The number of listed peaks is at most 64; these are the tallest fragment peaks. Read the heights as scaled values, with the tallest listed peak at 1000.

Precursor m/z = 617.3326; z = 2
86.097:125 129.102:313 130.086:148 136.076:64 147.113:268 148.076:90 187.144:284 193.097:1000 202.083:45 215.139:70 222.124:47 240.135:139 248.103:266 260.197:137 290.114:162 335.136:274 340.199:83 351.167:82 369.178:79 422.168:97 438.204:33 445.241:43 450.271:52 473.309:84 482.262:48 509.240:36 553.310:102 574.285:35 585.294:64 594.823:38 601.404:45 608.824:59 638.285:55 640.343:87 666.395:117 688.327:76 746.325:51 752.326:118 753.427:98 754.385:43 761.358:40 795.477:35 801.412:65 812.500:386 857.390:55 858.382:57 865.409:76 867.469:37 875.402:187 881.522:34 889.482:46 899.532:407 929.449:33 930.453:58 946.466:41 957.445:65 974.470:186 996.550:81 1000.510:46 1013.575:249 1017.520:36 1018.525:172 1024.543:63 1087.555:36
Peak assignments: none
Leading candidate: none found
Precursor neutral mass: 1232.651 Da

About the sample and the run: The sample derives from Borreliella burgdorferi. Conditions of this sample: run type: fraction series; strain: B31-5A4; extract: total proteome, high pH reversed-phase fractionation; fraction: fraction 6.